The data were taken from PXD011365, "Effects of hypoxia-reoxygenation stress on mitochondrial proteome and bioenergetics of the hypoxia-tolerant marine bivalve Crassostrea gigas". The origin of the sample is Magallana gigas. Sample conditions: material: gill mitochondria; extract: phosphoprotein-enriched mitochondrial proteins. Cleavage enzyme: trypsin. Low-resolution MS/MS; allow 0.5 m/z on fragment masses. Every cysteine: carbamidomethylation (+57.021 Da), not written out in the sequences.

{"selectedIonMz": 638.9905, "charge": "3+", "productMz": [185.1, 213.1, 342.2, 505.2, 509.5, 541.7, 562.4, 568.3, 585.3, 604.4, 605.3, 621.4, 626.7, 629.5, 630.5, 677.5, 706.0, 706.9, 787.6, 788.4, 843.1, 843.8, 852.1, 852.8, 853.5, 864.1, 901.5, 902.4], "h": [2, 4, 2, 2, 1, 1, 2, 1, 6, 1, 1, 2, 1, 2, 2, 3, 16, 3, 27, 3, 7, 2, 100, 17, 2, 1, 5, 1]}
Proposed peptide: LVEYGAISNQNVHDVEK - 90%
Formula: C83H131N23O29; Calculated monoisotopic mass: 1913.9483 Da; Precursor error: +0.7 ppm; Bonds covered: 6 of 16
Fragment ions:
y10²⁺ 585.3
y12²⁺ 677.5
y13²⁺ 706.0
y14²⁺ 787.6
y15²⁺ 852.1
y16²⁺ 901.5
b2 213.1
b3 342.2
b5 562.4
y15-H2O²⁺ 843.1